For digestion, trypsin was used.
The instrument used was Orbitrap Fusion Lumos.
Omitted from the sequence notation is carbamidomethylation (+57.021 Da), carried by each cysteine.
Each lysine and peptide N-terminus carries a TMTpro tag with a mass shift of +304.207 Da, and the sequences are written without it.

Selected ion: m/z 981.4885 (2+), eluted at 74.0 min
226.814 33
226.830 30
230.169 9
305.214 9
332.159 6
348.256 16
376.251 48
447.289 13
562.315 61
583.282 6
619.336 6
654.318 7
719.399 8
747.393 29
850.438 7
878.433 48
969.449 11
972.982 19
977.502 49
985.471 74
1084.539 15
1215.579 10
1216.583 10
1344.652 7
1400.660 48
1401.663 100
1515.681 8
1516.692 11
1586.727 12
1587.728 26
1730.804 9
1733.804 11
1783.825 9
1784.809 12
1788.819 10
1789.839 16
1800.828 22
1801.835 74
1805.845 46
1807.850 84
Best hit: AADGQMVPFSAFSSSR
Reliability: 0.99
Formula: C79[13C]7H133N21[15N]2O27S
Theoretical neutral mass: 1960.9638 Da
Mass error: -0.7 ppm
Explained intensity: 51%
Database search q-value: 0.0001
Residues the ladder does not order: P8-S10, F12-R16
Annotation:
ion	m/z
y5	583.282
y6 +A	654.318
y9 +PFS	985.471
y10 +V	1084.539
y11 +M	1215.579
y13 +GQ	1400.660
y14 +D	1515.681
y15 +A	1586.727
b1 +A	376.251
b2 +A	447.289
b3 +D	562.315
b4 +G	619.336
b5 +Q	747.393
b6 +M	878.433
b7 +V	977.502
y3-17	332.159
a1	348.256
a5	719.399
a6	850.438
parent-17(2+)	972.982
whole tag	305.214
y11 iso1	1216.583
y14 iso1	1516.692